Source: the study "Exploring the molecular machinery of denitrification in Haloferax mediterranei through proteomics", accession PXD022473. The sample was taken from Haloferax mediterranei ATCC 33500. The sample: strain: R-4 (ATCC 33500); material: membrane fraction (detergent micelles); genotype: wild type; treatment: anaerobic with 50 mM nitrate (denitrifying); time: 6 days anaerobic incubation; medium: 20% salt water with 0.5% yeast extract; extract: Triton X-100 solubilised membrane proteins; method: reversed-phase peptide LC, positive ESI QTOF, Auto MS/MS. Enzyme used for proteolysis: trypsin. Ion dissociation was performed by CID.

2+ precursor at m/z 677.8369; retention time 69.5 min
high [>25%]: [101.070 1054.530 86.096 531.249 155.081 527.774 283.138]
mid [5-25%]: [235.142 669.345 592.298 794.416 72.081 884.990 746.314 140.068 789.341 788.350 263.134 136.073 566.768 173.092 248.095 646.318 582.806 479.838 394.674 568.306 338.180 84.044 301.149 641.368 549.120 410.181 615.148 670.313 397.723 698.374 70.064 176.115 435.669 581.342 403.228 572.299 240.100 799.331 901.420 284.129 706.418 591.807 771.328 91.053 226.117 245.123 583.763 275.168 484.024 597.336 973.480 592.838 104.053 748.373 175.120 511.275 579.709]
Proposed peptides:
- ATQPYPFFVER (confidence 90%)
PTMs: none | Mass error: -9.2 ppm | Matched intensity: 42% | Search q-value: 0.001 | Protein: Glutamate-1-semialdehyde 2,1-aminomutase (hemL, I3R0S2) | Location: 27-37 | Organism: Haloferax mediterranei | Neutral mass: 1353.659 Da | Residues the ladder does not order: A1-T2, P4-Y5, P6-F8, V9-E10
Annotated peaks: 70.06 -> immonium P, 72.08 -> immonium V, 84.04 -> immonium E-H2O, 101.07 -> immonium Q, 136.07 -> immonium Y, 155.08 -> b2-H2O, 173.09 -> b2, 175.12 -> y1, 283.14 -> b3-H2O, 284.13 -> b3-NH3, 301.15 -> b3, 403.23 -> y3, 527.77 -> y8(2+), 582.81 -> y9-H2O(2+), 591.81 -> y9(2+), 788.35 -> b7-NH3, 794.42 -> y6, 1054.53 -> y8